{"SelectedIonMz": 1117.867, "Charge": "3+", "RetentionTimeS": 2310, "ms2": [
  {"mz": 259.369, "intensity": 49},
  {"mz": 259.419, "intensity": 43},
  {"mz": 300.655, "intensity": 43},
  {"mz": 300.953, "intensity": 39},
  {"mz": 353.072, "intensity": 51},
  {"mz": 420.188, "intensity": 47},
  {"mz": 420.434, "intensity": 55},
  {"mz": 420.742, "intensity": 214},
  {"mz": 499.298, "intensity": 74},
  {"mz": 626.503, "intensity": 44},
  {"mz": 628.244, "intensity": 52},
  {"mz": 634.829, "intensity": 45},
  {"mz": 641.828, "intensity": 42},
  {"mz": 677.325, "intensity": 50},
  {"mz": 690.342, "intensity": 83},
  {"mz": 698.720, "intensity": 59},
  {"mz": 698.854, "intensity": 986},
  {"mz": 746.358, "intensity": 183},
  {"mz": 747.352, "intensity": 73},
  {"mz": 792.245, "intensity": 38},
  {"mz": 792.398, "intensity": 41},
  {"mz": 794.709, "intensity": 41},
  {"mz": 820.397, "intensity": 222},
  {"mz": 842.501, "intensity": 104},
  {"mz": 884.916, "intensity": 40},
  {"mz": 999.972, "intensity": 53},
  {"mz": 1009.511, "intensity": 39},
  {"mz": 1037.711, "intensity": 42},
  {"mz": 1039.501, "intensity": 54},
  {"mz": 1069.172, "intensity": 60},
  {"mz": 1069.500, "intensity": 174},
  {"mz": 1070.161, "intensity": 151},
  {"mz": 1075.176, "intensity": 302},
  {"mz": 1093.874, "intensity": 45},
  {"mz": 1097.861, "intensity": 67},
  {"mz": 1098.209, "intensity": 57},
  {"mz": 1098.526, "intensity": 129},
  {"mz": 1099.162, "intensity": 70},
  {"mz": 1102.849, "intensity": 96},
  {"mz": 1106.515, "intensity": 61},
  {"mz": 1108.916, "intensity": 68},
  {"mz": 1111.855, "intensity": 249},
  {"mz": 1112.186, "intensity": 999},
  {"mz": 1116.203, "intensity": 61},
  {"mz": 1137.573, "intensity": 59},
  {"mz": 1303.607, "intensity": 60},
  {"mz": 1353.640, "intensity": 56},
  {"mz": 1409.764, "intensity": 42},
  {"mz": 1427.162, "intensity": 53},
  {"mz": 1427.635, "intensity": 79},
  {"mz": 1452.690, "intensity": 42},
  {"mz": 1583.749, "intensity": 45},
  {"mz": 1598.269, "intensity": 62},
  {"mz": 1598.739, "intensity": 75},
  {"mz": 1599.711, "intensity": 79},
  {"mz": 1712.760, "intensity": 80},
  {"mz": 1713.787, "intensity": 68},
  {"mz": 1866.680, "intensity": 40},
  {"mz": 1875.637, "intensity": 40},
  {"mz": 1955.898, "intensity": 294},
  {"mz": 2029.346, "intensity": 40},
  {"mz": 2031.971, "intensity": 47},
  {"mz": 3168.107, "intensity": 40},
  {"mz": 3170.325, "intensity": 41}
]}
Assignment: RPQYSNPPVQGEVMEGADNQGAGEQGRPVRQ - fairly high
Modifications: none
Formula: C138H219N47O49S
Backbone bonds with an ion: 9 of 30
Protein match: Y-box-binding protein 1 (YBX1, P67809)
Precursor neutral mass: 3350.579 Da
Stretches of unproven order: P2-N6, P7-E12, V13-M14, G16-D18, Q20-E24, Q25-R27, P28-Q31
Explained peaks:
  420.74 y7²⁺
  499.30 y4
  641.83 y12²⁺
  677.33 b12²⁺
  690.34 y13-NH3²⁺
  698.85 y13²⁺
  746.36 b6
  747.35 y14-H2O²⁺
  792.40 b14²⁺
  820.40 y16²⁺
  884.92 y17²⁺
  999.97 y19²⁺
  1009.51 y9-NH3
  1111.86 parent-H2O³⁺
  1112.19 parent-NH3³⁺
  1137.57 y11-NH3
  1303.61 y25²⁺
  1353.64 b12
  1427.16 b27²⁺
  1583.75 b14
  1598.27 y30²⁺
  1955.90 b18

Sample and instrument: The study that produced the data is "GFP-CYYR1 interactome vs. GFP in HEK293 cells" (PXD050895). Origin (species): Homo sapiens. Protein cleavage by trypsin. Instrument = Q Exactive HF-X; fragmentation = HCD.